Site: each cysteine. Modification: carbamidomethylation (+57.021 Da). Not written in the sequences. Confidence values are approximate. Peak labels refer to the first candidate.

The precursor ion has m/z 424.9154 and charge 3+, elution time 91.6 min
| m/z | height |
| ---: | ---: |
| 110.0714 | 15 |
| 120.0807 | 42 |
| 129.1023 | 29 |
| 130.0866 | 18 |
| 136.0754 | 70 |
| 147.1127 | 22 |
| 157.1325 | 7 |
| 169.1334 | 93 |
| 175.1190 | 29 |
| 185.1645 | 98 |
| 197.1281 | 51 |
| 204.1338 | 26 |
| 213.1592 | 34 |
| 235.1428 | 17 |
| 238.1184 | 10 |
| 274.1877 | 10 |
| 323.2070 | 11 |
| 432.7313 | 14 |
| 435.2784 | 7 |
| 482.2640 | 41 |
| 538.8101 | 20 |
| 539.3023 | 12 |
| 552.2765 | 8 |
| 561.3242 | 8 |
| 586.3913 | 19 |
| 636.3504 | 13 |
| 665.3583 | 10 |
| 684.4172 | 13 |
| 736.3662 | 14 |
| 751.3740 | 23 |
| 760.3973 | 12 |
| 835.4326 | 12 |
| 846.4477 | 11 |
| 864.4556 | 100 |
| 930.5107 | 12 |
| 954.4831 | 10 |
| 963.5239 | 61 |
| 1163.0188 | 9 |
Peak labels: {"147.1127": "y1 +K", "204.1338": "y2 +G", "636.3504": "y5 +RFE", "751.3740": "y6 +D", "864.4556": "y7 +I", "432.7313": "y7^2", "963.5239": "y8 +V", "482.2640": "y8^2", "538.8101": "y9^2 +I", "197.1281": "b2 +PV", "129.1023": "y1-18", "130.0866": "y1-17", "846.4477": "y7-18", "169.1334": "a2", "185.1645": "int(VI-28)", "213.1592": "int(VI)", "120.0807": "imm F"}
Likeliest peptide: PVIVIDRFEGK
Estimated confidence: 99%
Modified residues: none | Elemental formula: C59H97N15O16 | Monoisotopic mass: 1271.7238 Da | Precursor mass error: +0.5 ppm | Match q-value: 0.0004 | Source protein: Mitochondrial escape protein 2 (YME2, P32843) | Protein positions: 517-527 | Precursor neutral mass: 1271.724 Da

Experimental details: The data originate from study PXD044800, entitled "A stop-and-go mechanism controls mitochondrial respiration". The sample derives from Saccharomyces cerevisiae. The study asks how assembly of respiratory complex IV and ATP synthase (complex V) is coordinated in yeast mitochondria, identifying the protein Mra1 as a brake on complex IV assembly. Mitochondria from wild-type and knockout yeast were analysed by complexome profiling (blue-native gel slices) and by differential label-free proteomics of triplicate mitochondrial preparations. Conditions of this sample: material: mitochondria. The protease used was trypsin. Tandem mass spectra were obtained on Orbitrap Exploris 480.